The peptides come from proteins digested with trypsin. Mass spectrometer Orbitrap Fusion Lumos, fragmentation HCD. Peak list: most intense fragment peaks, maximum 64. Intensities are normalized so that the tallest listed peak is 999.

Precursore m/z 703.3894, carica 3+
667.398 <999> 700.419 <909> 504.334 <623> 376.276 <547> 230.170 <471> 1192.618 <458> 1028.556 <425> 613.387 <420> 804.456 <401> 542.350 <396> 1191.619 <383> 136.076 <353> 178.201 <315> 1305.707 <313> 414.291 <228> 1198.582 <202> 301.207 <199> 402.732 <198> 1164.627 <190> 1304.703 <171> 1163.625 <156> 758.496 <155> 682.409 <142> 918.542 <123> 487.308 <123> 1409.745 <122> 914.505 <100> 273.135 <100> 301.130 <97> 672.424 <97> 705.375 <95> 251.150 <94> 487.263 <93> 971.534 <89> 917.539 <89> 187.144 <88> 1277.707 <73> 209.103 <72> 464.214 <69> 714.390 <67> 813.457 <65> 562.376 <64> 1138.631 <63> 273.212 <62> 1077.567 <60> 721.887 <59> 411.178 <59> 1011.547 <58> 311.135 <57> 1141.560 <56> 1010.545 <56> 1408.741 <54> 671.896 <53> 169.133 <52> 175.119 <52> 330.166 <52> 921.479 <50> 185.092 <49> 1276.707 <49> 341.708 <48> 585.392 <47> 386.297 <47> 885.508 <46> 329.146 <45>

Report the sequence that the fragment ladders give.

In neutral form, the 3+ precursor at m/z 703.3894 has a mass of 2107.146 Da.

The y ions, taken from the C-terminus, build up from water plus a proton (19.018):
y1 376.276: +357.258 = K(+229.16)
y2 504.334: +128.058 = Q
y3 667.398: +163.064 = Y
y4 804.456: +137.058 = H
y5 917.539: +113.083 = L/I
y 1408.741: +491.202 = an open gap
The last y ion falls 699.41 short of MH+, which corresponds to an open gap

b ladder, read from the N-terminal end, beginning with a proton (1.007):
b1 301.207: +300.200 = A with the terminal +229.16
b2 414.291: +113.084 = L/I
b3 542.350: +128.059 = Q
b4 613.387: +71.037 = A
b5 700.419: +87.032 = S
b 971.534: +271.115 = a gap that fits D + R (order open)
b 1028.556: +57.022 = G
b 1191.619: +163.063 = Y
b 1304.703: +113.084 = L/I

Combined: [TMT6plex]-ALQAS[271.115]GYLHYQK[TMT6plex]. These steps give only the mass of each gap. Read L as L or I.

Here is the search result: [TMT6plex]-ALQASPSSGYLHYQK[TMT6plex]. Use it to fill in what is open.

- PSS: calculated 271.117, observed 271.115
Peptide mass: 2107.147 Da (calculated).

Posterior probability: 0.99
Peak labels: 136.08 [imm(Y)], 185.09 [SP internal], 230.17 [tag ion], 251.15 [LH internal], 273.14 [HY-CO internal], 273.21 [a1], 301.13 [HY internal], 301.21 [b1], 329.15 [PSSG internal], 376.28 [y1], 386.30 [a2], 402.73 [y4^2+], 414.29 [b2], 487.31 [y2-NH3], 504.33 [y2], 542.35 [b3], 585.39 [a4], 613.39 [b4], 667.40 [y3], 672.42 [a5], 682.41 [b5-H2O], 700.42 [b5], 804.46 [y4], 917.54 [y5], 971.53 [b8], 1010.55 [b9-H2O], 1011.55 [b9-H2O isotope], 1028.56 [b9], 1163.63 [a10], 1164.63 [a10 isotope], 1191.62 [b10], 1192.62 [b10 isotope], 1276.71 [a11], 1277.71 [a11 isotope], 1304.70 [b11], 1408.74 [y10]